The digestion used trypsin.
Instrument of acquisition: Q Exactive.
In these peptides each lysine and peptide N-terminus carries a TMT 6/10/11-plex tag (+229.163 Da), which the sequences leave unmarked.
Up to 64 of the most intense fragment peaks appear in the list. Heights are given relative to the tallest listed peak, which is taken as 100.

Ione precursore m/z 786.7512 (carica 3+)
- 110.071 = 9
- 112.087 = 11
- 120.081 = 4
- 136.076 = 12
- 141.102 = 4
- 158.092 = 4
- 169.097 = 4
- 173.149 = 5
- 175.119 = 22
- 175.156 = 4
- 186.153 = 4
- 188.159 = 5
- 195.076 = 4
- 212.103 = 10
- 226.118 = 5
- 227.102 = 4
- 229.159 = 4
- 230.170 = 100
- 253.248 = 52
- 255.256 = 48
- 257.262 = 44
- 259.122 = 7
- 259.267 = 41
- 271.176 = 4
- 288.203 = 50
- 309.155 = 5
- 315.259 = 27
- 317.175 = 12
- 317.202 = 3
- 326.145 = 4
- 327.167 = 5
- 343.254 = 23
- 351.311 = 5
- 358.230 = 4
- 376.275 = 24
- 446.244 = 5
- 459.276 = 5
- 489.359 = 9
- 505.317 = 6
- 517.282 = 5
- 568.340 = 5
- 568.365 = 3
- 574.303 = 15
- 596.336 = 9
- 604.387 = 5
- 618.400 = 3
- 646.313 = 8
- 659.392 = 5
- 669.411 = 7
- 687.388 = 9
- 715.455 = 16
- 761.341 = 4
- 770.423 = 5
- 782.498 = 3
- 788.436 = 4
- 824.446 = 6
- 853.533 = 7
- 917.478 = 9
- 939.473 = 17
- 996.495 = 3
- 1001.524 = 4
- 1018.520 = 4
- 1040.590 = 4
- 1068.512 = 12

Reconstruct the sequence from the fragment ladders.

Precursor m/z = 786.7512, charge = 3+, neutral mass = 2357.232 Da.

y series read C-terminus first; origin at water plus a proton (19.018):
y1 376.275: +357.257 = K(+229.16)
y2 489.359: +113.084 = L/I
y3 618.400: +129.041 = E
y4 715.455: +97.055 = P
y? 1040.590: +325.135 = an open gap
Going from the last y ion to the whole peptide (MH+): 1317.65 = an open gap

The b ions, taken from the N-terminus, build up from a proton (1.007):
b1 317.202: +316.195 = S with the terminal +229.16
b2 446.244: +129.042 = E
b3 517.282: +71.038 = A
b4 574.303: +57.021 = G
b5 687.388: +113.085 = L/I
b6 788.436: +101.048 = T
b7 917.478: +129.042 = E
b8 1018.520: +101.042 = T

Joining the ladders at b 1018.520 and y 1040.590: 300.14 = a gap that could be H + Y, or N + W

Putting the steps together: SEAGLTET<300.14><325.135>PELK. This is not a full sequence. L = Leu or Ile.

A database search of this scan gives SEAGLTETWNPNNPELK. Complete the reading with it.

Gap 300.14 -> WN (300.122)
Gap 325.135 -> PNN (325.139)
The peptide's calculated mass is 2357.227 Da.

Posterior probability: 0.99
Labelled peaks:
- whole tag, 230.17
- b1, 317.20
- y4++, 358.23
- y1, 376.28
- b2, 446.24
- y2, 489.36
- b3, 517.28
- b4, 574.30
- y3, 618.40
- a5, 659.39
- b5, 687.39
- y4, 715.46
- b6-H2O, 770.42
- b6, 788.44
- b7, 917.48
- b8, 1018.52
- y7, 1040.59